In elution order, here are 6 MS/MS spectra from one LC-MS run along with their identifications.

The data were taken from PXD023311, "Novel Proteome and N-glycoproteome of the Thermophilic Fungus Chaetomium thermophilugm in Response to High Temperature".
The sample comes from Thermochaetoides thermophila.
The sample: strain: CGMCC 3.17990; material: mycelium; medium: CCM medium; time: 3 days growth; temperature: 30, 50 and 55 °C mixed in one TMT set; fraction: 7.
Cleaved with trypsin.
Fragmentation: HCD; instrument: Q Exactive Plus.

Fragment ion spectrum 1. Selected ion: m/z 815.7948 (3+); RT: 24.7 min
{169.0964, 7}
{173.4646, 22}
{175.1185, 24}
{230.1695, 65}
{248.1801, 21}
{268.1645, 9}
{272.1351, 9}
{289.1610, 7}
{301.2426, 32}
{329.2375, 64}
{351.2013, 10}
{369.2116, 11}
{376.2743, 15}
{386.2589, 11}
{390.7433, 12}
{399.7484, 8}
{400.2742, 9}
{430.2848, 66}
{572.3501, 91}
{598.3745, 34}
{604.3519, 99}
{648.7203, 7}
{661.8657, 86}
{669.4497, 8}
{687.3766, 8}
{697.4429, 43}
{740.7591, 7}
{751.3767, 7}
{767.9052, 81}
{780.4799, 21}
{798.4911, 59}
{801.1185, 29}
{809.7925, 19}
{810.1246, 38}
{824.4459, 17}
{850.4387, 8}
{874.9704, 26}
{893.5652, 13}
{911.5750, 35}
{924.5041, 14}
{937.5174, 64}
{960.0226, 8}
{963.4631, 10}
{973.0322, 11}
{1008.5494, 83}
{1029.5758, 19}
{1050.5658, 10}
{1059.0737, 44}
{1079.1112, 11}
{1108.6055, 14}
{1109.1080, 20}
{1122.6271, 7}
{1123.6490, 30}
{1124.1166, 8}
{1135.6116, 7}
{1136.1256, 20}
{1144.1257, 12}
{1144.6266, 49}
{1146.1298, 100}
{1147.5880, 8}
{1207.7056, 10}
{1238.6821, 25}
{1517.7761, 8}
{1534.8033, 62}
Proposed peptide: [TMT6plex]-VTPAVTIPDDK[TMT6plex]YDALVNR (99%)
Peak annotations: y1 +R (175.1185), y2 +N (289.1610), y5 +ALV (572.3501), y6 +D (687.3766), y7 +Y (850.4387), y8 +K[TMT6plex] (1207.7056), y8(2+) (604.3519), y9(2+) +D (661.8657), y11 +PD (1534.8033), y11(2+) (767.9052), y12(2+) +I (824.4459), y13(2+) +T (874.9704), y14(2+) +V (924.5041), y15(2+) +A (960.0226), y16(2+) +P (1008.5494), y17(2+) +T (1059.0737), b1 +[TMT6plex]-V (329.2375), b2 +T (430.2848), b4 +PA (598.3745), b5 +V (697.4429), b6 +T (798.4911), b7 +I (911.5750), b9 +PD (1123.6490), b10 +D (1238.6821), b13(2+) +K[TMT6plex]YD (937.5174), b14(2+) +A (973.0322), b15(2+) +L (1029.5758), b16(2+) +V (1079.1112), b17(2+) +N (1136.1256), y2-NH3 (272.1351), y11-NH3 (1517.7761), y17-NH3(2+) (1050.5658), b6-H2O (780.4799), b7-H2O (893.5652), a1 (301.2426), a5 (669.4497), precursor-H2O(3+) (809.7925), precursor-NH3(3+) (810.1246), PA internal (169.0964), PAV internal (268.1645), TPAV internal (369.2116), DDK[TMT6plex]Y internal (751.3767), PDDK[TMT6plex]YD internal (963.4631), intact tag (230.1695)

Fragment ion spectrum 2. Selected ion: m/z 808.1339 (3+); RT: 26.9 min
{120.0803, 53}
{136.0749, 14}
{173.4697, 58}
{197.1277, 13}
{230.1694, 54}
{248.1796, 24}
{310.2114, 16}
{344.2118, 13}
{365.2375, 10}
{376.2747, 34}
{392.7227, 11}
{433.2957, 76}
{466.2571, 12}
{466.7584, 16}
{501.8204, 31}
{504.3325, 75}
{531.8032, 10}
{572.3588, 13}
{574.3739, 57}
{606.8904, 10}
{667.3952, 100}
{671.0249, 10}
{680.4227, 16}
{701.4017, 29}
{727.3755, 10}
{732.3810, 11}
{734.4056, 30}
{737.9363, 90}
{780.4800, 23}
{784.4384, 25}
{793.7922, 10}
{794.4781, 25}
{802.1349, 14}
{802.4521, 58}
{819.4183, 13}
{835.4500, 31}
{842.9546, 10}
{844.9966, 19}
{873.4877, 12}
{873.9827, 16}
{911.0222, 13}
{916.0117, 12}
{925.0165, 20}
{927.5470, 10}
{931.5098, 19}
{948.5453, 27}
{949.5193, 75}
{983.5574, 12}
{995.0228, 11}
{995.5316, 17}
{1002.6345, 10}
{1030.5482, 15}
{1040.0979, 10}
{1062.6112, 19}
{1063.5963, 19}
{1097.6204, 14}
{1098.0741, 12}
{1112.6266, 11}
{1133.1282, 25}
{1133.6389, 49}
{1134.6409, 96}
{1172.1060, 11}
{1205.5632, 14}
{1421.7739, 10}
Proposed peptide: [TMT6plex]-NLSTK[TMT6plex]PLFDLTC[Carbamidomethyl]PTK[TMT6plex] (99%)
Peak annotations: y1 +K[TMT6plex] (376.2747), y3 +PT (574.3739), y4 +C[Carbamidomethyl] (734.4056), y5 +T (835.4500), y6 +L (948.5453), y13(2+) (983.5574), y14(2+) +L (1040.0979), b1 +[TMT6plex]-N (344.2118), b5 (1002.6345), b5(2+) (501.8204), b7(2+) +PL (606.8904), b8(2+) +F (680.4227), b9(2+) +D (737.9363), b10(2+) +L (794.4781), b11(2+) +T (844.9966), b12(2+) +C[Carbamidomethyl] (925.0165), y6-NH3 (931.5098), y6-NH3(2+) (466.2571), b12-H2O(2+) (916.0117), precursor-H2O(3+) (802.1349), imm(F) (120.0803), intact tag (230.1694)

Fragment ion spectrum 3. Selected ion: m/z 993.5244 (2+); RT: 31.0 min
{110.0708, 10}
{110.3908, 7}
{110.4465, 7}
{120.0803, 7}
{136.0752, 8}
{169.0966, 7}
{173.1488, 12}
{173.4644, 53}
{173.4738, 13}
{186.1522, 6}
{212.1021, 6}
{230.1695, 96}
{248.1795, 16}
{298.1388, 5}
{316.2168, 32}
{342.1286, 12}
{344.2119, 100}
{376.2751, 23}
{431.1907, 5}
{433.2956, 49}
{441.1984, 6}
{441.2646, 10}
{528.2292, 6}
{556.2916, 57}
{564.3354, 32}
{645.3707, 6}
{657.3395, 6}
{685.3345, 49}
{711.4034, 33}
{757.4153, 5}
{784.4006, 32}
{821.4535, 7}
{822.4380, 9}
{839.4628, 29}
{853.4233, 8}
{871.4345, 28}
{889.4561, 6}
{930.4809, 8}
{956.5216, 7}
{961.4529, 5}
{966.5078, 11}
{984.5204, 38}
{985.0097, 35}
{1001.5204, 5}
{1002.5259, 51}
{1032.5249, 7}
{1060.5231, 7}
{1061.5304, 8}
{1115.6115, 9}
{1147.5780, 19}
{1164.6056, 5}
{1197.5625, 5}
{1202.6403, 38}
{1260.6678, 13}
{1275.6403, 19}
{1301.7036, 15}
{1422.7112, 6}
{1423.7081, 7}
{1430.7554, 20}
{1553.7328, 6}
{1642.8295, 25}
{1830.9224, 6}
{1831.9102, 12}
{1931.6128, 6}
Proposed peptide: [TMT6plex]-NPDEVSLYQFMGK[TMT6plex] (99%)
Peak annotations: y1 +K[TMT6plex] (376.2751), y2 +G (433.2956), y3 +M (564.3354), y4 +F (711.4034), y5 +Q (839.4628), y6 +Y (1002.5259), y7 +L (1115.6115), y8 +S (1202.6403), y9 +V (1301.7036), y10 +E (1430.7554), y12 +PD (1642.8295), b1 +[TMT6plex]-N (344.2119), b2 +P (441.2646), b3 +D (556.2916), b4 +E (685.3345), b5 +V (784.4006), b6 +S (871.4345), b7 +L (984.5204), b8 +Y (1147.5780), b9 +Q (1275.6403), b10 +F (1422.7112), b11 +M (1553.7328), y5-NH3 (822.4380), b6-H2O (853.4233), b7-H2O (966.5078), a1 (316.2168), a4 (657.3395), a7 (956.5216), precursor-NH3(2+) (985.0097), PDE internal (342.1286), PDEV internal (441.1984), PDEVS internal (528.2292), imm(F) (120.0803), imm(Y) (136.0752), intact tag (230.1695), b10 iso1 (1423.7081)

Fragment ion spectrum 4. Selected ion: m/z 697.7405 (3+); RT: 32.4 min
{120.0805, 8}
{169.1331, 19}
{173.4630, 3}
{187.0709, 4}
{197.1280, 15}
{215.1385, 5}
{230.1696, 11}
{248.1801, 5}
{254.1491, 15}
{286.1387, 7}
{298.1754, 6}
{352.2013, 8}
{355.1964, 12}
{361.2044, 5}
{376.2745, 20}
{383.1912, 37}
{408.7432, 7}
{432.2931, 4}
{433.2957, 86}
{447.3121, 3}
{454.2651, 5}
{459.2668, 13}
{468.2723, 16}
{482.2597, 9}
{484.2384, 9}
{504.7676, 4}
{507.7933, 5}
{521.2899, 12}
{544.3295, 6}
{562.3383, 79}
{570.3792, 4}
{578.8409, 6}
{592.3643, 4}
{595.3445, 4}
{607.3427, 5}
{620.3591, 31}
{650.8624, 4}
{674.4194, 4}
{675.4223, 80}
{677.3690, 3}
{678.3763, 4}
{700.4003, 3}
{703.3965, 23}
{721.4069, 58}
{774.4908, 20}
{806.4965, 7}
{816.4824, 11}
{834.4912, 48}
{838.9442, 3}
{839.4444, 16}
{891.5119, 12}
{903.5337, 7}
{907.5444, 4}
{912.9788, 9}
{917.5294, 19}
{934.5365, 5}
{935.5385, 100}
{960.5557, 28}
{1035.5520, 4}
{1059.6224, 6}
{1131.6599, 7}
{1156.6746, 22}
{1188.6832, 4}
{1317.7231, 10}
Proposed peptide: [TMT6plex]-GSFVTITPVGEVLEGK[TMT6plex] (99%)
Peak annotations: y1 +K[TMT6plex] (376.2745), y2 +G (433.2957), y3 +E (562.3383), y4 +L (675.4223), y5 +V (774.4908), y6 +E (903.5337), y7 +G (960.5557), y8 +V (1059.6224), y9 +P (1156.6746), y9(2+) (578.8409), b3 +[TMT6plex]-GSF (521.2899), b4 +V (620.3591), b5 +T (721.4069), b6 +I (834.4912), b7 +T (935.5385), b9 +PV (1131.6599), b10 +G (1188.6832), b11 +E (1317.7231), y3-H2O (544.3295), b5-H2O (703.3965), b6-H2O (816.4824), b7-H2O (917.5294), a4 (592.3643), a6 (806.4965), a7 (907.5444), PV-CO internal (169.1331), GE internal (187.0709), PV internal (197.1280), TI internal (215.1385), PVG internal (254.1491), VGE internal (286.1387), TPV internal (298.1754), TPVG internal (355.1964), PVGE internal (383.1912), PVGEV internal (482.2597), PVGEVL internal (595.3445), imm(F) (120.0805), intact tag (230.1696)

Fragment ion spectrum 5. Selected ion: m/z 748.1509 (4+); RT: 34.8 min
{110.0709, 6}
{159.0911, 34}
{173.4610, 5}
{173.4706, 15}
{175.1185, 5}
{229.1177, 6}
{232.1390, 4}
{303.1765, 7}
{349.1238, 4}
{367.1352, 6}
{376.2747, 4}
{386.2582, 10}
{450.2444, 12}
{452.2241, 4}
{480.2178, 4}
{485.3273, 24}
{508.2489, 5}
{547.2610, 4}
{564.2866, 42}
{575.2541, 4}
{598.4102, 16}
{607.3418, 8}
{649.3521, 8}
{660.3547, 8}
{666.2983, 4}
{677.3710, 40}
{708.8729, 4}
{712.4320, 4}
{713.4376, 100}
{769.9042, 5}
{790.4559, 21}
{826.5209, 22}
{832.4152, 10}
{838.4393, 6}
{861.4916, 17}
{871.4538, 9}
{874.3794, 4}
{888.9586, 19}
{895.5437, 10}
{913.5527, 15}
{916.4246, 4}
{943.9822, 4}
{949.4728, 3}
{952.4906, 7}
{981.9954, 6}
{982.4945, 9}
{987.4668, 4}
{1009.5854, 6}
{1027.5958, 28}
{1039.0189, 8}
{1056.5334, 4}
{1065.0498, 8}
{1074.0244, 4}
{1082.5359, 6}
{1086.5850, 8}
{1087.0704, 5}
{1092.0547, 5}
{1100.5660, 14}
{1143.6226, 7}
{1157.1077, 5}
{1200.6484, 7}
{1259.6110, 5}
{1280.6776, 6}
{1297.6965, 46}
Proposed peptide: [TMT6plex]-GVVLDLSNWLNDHPGGPQALINFAGR (99%)
Peak annotations: y1 +R (175.1185), y2 +G (232.1390), y3 +A (303.1765), y4 +F (450.2444), y5 +N (564.2866), y6 +I (677.3710), y7 +L (790.4559), y8 +A (861.4916), y11 +GPQ (1143.6226), y12 +G (1200.6484), y13 +P (1297.6965), y13(2+) (649.3521), y16(2+) +NDH (832.4152), y17(2+) +L (888.9586), y18(2+) +W (981.9954), y19(2+) +N (1039.0189), y20(2+) +S (1082.5359), b2 +[TMT6plex]-GV (386.2582), b3 +V (485.3273), b4 +L (598.4102), b5 +D (713.4376), b6 +L (826.5209), b7 +S (913.5527), b8 +N (1027.5958), b16(2+) (952.4906), b18(2+) +PQ (1065.0498), b19(2+) +A (1100.5660), b20(2+) +L (1157.1077), y5-NH3 (547.2610), y13-NH3 (1280.6776), y20-NH3(2+) (1074.0244), b7-H2O (895.5437), b8-H2O (1009.5854), b13-NH3(2+) (838.4393), b16-NH3(2+) (943.9822), b18-NH3(2+) (1056.5334), b19-NH3(2+) (1092.0547), LD internal (229.1177), NDH internal (367.1352), LNDH internal (480.2178), PGGPQA internal (508.2489), imm(H) (110.0709), imm(W) (159.0911), y18(2+) iso1 (982.4945)

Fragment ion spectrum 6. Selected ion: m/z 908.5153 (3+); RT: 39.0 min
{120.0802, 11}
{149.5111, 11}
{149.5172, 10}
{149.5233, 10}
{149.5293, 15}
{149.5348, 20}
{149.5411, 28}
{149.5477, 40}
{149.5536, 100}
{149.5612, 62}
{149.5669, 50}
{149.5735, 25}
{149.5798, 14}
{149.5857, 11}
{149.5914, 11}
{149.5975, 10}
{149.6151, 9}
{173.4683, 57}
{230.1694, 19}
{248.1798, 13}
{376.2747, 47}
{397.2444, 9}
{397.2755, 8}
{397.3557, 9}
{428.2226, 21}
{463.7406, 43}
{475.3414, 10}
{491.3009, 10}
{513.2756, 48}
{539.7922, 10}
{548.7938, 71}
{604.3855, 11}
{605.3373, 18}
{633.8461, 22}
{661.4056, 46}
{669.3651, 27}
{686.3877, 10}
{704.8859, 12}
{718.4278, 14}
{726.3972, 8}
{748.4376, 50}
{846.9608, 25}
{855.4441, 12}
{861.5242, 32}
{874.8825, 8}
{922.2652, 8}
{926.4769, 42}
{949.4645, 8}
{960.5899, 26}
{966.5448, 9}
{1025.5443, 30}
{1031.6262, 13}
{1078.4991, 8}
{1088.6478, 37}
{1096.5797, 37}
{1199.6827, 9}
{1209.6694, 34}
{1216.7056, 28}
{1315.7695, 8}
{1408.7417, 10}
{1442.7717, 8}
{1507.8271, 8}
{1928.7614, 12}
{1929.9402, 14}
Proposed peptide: [TMT6plex]-AVNPDEAVAIGAAVQGAVLSGEVK[TMT6plex] (99%)
Peak annotations: y1 +K[TMT6plex] (376.2747), y2 +V (475.3414), y3 +E (604.3855), y4 +G (661.4056), y5 +S (748.4376), y6 +L (861.5242), y7 +V (960.5899), y8 +A (1031.6262), y9 +G (1088.6478), y10 +Q (1216.7056), y11 +V (1315.7695), b5 (726.3972), b6 +E (855.4441), b7 +A (926.4769), b8 +V (1025.5443), b9 +A (1096.5797), b10 +I (1209.6694), b14 (1507.8271), y10-NH3 (1199.6827), intact tag (230.1694)